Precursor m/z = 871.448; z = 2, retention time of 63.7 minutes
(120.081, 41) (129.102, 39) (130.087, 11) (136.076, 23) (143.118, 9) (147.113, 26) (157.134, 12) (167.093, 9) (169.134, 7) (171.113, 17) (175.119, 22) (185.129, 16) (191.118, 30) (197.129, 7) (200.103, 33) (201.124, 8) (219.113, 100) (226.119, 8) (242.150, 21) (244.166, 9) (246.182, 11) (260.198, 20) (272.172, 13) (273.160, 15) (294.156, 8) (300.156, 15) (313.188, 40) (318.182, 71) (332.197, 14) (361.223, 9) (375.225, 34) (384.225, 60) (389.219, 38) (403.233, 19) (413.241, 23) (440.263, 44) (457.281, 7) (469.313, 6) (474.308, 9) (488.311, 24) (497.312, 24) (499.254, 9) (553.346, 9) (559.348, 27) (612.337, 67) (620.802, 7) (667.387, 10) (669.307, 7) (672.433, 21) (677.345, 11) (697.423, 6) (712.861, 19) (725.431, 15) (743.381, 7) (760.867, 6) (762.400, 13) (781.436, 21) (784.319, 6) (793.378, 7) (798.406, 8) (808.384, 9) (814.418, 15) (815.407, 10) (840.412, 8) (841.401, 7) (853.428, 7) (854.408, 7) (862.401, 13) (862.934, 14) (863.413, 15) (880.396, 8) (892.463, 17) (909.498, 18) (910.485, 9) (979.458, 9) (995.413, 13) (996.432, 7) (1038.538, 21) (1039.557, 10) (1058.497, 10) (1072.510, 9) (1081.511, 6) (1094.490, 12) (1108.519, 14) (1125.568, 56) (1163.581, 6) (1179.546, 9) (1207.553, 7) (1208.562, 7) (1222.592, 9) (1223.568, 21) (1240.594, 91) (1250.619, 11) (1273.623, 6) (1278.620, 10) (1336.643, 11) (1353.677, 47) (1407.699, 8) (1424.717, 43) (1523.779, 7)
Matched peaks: 120.08 = imm. F; 129.10 = y1-H2O; 130.09 = y1-NH3; 143.12 = internal-AV-CO; 147.11 = y1; 157.13 = internal-AL-CO; 171.11 = internal-AV; 185.13 = internal-AL; 191.12 = a2; 219.11 = b2; 242.15 = internal-AVA; 246.18 = y2; 294.16 = internal-H[Carbamidomethyl]V; 300.16 = internal-ALD; 318.18 = b3; 361.22 = a4; 389.22 = b4; 440.26 = y3; 553.35 = y4; 620.80 = y10^2; 667.39 = y5; 677.35 = y11^2; 712.86 = y12^2; 762.40 = y13^2; 781.44 = y6; 862.93 = precursor-NH3^2; 892.46 = y7-NH3; 909.50 = y7; 1038.54 = y8; 1125.57 = y9; 1222.59 = y10-H2O; 1223.57 = y10-NH3; 1240.59 = y10; 1336.64 = y11-NH3; 1353.68 = y11; 1407.70 = y12-NH3; 1424.72 = y12; 1523.78 = y13
Candidate: FAVALDSEQNNIH[Carbamidomethyl]VK - 0.90
Modifications: carbamidomethylation on H13
Formula: C76H120N22O25
Explained intensity: 53%
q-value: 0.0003
Protein match: Transcription elongation factor SPT5 (SUPT5H, O00267)
Protein positions: 583-597
Precursor neutral mass: 1740.881 Da

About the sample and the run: The material is from Homo sapiens. Experimental condition: material: anti-Flag immunoprecipitate from whole-cell lysate; extract: Flag affinity pull-down, SDS-PAGE gel bands. Digest: trypsin. Acquisition details: instrument Q Exactive HF, fragmentation HCD.